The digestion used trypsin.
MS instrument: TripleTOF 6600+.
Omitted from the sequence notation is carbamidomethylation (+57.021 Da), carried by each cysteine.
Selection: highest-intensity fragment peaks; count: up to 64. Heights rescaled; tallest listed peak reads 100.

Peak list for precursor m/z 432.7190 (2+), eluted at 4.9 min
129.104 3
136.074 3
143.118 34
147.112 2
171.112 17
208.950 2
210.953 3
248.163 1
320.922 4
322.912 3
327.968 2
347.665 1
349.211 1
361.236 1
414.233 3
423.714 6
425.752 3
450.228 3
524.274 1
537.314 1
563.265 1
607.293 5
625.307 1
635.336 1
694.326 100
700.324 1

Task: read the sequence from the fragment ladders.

Given a precursor m/z of 432.7190 and a charge of 2+, the neutral mass equals 863.423 Da.

Beginning at water plus a proton (19.018), read the y ions from the C-terminus:
y1 147.112: +128.094 = K
y2 248.163: +101.051 = T
y3 349.211: +101.048 = T
y5 607.293: +258.082 = possibly E + E
y6 694.326: +87.033 = S
Whole peptide (MH+) minus the last y ion: 170.10 = a gap consistent with A + V, or G + L/I

From these steps alone: <170.10>S<258.082>TTK.

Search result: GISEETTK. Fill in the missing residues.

170.10 = GI (calculated 170.106)
258.082 = EE (calculated 258.085)
Calculated mass 863.424 Da; observed 863.423 Da.

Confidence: 98%
Annotation: 694.326: y6, 143.118: a2, 171.112: b2, 423.714: precursor-18(2+), 607.293: y5, 129.104: y1-18, 147.112: y1, 248.163: y2, 347.665: y6(2+), 349.211: y3, 700.324: b7-18